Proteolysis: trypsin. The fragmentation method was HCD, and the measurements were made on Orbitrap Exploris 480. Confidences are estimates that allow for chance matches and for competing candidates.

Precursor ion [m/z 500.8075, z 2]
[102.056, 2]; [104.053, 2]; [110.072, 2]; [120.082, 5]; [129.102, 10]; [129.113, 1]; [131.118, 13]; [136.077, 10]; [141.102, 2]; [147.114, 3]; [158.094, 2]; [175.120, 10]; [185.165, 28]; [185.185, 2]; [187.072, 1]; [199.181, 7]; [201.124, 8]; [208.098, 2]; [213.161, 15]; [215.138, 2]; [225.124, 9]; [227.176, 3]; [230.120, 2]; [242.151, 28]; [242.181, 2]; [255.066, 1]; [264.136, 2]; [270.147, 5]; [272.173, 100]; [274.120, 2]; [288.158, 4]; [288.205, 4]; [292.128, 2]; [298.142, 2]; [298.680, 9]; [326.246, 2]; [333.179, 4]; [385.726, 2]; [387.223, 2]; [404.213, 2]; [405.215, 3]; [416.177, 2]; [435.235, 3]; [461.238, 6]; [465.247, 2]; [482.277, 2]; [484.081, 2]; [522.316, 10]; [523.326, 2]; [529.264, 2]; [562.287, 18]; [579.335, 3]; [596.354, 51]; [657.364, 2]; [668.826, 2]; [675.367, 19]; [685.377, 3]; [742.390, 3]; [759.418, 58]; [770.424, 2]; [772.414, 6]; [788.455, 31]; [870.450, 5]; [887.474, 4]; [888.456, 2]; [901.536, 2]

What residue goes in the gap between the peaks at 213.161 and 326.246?
For a gap of 113.085, the match is leucine or isoleucine (L/I), with residue mass 113.084.

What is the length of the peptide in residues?
The peptide has 10 residues.

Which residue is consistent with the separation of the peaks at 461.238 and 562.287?
The gap is 101.049, which matches threonine (T), residue mass 101.048.

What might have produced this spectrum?
VIIITGAGEK (prob. 0.99)

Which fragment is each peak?
y8 at 788.455, a2 at 185.165, y7 at 675.367, y6 at 562.287, b2 at 213.161, y1-H2O at 129.102, y5 at 461.238, y3 at 333.179, y1 at 147.114, y9 at 901.536, b3 at 326.246, y4 at 404.213, y7-H2O at 657.364, y8-H2O^2 at 385.726, Imm-E at 102.056

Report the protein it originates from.
short-chain-enoyl-CoA hydratase (GFC01_17410, A0A6N7IWQ9, Desulfofundulus thermobenzoicus), residues 51 to 60; it is shared, with other genes numbering 1.